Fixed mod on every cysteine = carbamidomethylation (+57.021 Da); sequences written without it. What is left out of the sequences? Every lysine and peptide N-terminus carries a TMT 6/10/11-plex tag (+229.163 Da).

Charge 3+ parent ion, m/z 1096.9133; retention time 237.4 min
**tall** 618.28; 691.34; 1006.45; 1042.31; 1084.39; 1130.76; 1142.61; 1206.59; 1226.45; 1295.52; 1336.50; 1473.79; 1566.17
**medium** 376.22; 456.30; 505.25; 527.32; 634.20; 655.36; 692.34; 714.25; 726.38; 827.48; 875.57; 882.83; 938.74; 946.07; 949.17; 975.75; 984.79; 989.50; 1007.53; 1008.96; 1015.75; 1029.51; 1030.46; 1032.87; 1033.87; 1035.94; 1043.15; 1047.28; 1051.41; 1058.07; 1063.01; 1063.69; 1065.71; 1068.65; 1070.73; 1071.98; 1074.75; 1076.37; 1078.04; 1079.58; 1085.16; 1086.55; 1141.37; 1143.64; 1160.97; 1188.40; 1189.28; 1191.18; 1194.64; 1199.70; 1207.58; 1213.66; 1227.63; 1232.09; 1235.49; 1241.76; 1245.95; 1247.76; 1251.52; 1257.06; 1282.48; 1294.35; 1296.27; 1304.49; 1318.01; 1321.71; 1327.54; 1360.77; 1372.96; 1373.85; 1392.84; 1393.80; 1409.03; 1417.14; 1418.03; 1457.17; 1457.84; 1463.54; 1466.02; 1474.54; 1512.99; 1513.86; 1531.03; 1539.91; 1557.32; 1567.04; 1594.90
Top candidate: ILAQATSDLVNAIKADAEGESDLENSR - 99%
Modifications: only the fixed ones
Calculated mass: 3287.7251 Da
Error: -2.1 ppm
Matched intensity: 47%
Order not shown by the fragments: S7-D8, N11-I13, A17-E18, G19-E20, S21-D22, N25-R27
Peak annotations: 376.22 = y3, 456.30 = b2, 505.25 = y4, 527.32 = b3, 618.28 = y5, 655.36 = b4, 726.38 = b5, 827.48 = b6, 875.57 = y14²⁺, 949.17 = b14²⁺, 975.75 = b15-H2O²⁺, 984.79 = b15²⁺, 989.50 = y9-NH3, 1006.45 = y9, 1007.53 = y9 M+1, 1029.51 = b8, 1030.46 = b8 M+1, 1042.31 = b16²⁺, 1068.65 = b17-H2O²⁺, 1130.76 = y19²⁺, 1142.61 = b9, 1143.64 = b9 M+1, 1188.40 = y20²⁺ or y11-H2O, 1206.59 = y11, 1207.58 = y11 M+1, 1213.66 = a10, 1232.09 = y21²⁺, 1235.49 = b20²⁺, 1241.76 = b10, 1304.49 = y12-NH3, 1336.50 = b22²⁺, 1392.84 = b23²⁺, 1417.14 = y25²⁺, 1457.17 = b24²⁺, 1473.79 = y26²⁺, 1539.91 = b13

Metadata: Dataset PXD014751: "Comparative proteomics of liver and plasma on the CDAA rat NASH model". The sample was prepared from Rattus norvegicus. Recorded for this sample: strain: Han Wistar (RjHan:WI); time: 12 weeks on diet; diet: CDAA and CSAA animals mixed in one TMT plex. Digestion enzyme: trypsin. Instrument: Orbitrap Fusion Lumos; fragmentation: CID. Expect fragment mass errors of up to 0.5 m/z.